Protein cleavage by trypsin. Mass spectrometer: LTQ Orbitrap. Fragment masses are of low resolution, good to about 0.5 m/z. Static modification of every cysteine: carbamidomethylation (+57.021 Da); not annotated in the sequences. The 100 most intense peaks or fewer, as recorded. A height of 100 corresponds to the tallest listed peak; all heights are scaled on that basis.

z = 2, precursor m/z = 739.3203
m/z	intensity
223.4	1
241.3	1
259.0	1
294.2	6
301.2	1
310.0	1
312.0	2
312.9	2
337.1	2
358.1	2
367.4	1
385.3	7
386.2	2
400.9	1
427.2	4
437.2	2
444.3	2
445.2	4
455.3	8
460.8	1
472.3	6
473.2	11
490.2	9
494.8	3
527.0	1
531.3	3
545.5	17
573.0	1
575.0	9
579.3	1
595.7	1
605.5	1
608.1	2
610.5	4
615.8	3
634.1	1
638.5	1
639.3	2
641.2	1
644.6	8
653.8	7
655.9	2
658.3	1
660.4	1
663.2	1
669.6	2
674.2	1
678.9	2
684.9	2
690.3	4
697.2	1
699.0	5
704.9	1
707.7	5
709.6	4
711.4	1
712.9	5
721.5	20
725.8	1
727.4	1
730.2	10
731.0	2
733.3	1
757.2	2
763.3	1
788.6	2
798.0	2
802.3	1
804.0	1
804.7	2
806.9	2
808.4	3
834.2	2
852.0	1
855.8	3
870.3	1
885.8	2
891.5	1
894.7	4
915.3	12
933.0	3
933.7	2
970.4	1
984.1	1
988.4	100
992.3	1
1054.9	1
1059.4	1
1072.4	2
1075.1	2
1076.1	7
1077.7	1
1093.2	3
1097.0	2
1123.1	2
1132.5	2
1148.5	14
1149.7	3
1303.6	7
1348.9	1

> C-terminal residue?
Arginine (R)

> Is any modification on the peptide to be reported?
No, none.

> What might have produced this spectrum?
{"GNSACPSCVCPLR": 0.99}

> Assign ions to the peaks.
385.3 y3; 545.5 y4; 988.4 y8; 494.8 y8++; 1148.5 y9; 575.0 y9++; 610.5 y10++; 653.8 y11++; 490.2 b5; 1303.6 b12; 472.3 b5-H2O; 473.2 b5-NH3; 915.3 b9-H2O; 730.2 p-H2O++; 386.2 y3 iso1; 1149.7 y9 iso1

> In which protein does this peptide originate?
Spider venom protein (NPIL_275751, A0A8X6U5C5), residues 461 to 473; it is shared, with other genes numbering 1.

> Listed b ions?
b5 and b12.